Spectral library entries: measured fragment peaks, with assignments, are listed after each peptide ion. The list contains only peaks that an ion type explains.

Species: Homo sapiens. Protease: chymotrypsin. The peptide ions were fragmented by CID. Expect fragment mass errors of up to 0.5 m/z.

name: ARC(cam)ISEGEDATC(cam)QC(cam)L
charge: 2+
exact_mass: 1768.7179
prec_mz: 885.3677
mass_to_charge: [1089.52,1190.60,867.55,717.42,903.44,1191.56,1090.49,1018.47,868.43,681.30,1478.59,1053.44,1479.62,580.27,1269.54,501.32,1350.57,904.42,1019.45,718.37,752.43,1351.58,588.35,876.63,1270.49,774.51,1054.46,1182.50,739.96,1173.61,292.21,1172.60,1183.49,775.48,420.26,682.38,402.26,753.38,473.31,502.30,589.32,581.30,563.29]
intensity: [100,95,79,75,73,64,64,61,50,48,48,47,46,45,43,39,38,37,36,34,34,33,32,32,32,29,28,24,24,21,19,19,18,17,17,17,15,14,13,12,12,12,12]
annotation: ["b10+","b11+","y7+","b6+","b8+","b11+ M+1","b10+ M+1","b9+","y7+ M+1","y5+","b13+","y9+","b13+ M+1","y4+","y11+","b4+","b12+","b8+ M+1","b9+ M+1","b6+ M+1","y6+","b12+ M+1","b5+","precursor-H2O++","y11+ M+1","b7+","y9+ M+1","y10+","b13++","b11-NH3+","y2+","b11-H2O+","y10+ M+1","b7+ M+1","y3+","y5+ M+1","y3-H2O+","y6+ M+1","a4+","b4+ M+1","b5+ M+1","y4+ M+1","y4-NH3+"]
Confidence: confident, 99%

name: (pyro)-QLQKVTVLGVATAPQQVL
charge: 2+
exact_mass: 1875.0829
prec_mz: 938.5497
mass_to_charge: [1049.65,827.48,1050.62,584.37,1292.76,893.61,1096.61,780.50,828.48,983.51,1097.65,894.59,984.56,781.48,1120.68,655.37,585.36,1221.74,1121.74,756.42,1222.76,762.66,656.35,1195.63,681.48,1196.72,1032.65]
intensity: [100,93,72,66,58,58,54,52,48,45,45,36,32,28,28,27,24,23,21,20,20,14,14,13,12,11,11]
annotation: ["b10+","y8+","b10+ M+1","y5+","b13+","b8+","y11+","b7+","y8+ M+1","y10+","y11+ M+1","b8+ M+1","y10+ M+1","b7+ M+1","b11+","y6+","y5+ M+1","b12+","b11+ M+1","y7+","b12+ M+1","y15++","y6+ M+1","y12+","b6+","y12+ M+1","b10-NH3+"]
Confidence: confident, 99%

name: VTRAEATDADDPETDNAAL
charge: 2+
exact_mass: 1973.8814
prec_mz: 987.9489
mass_to_charge: [922.77,1145.54,830.43,886.90,1146.55,1030.49,831.45,945.42,844.45,1031.51,915.50,1371.67,628.34,979.22,557.29,1372.65,729.41,946.53,1131.51,916.48,845.47,813.43,1587.69,1246.51,1418.65,928.46,1347.56,1247.47,1132.44,629.34,1127.52,1419.63,1588.74,812.41,1348.59,1060.43]
intensity: [100,51,45,32,31,18,16,12,11,10,10,9,9,8,8,7,6,6,6,5,5,5,4,4,4,3,3,3,3,3,3,3,3,3,3,3]
annotation: ["b18++","b11+","y8+","b17++","b11+ M+1","b10+","y8+ M+1","y9+","b8+","b10+ M+1","b9+","b13+","b6+","precursor-H2O++","b5+","b13+ M+1","b7+","y9+ M+1","y11+","b9+ M+1","b8+ M+1","y8-NH3+","b15+","y12+","y14+","y9-NH3+","y13+","y12+ M+1","y11+ M+1","b6+ M+1","b11-H2O+","y14+ M+1","b15+ M+1","y8-H2O+","y13+ M+1","y10+"]
Confidence: confident, 99%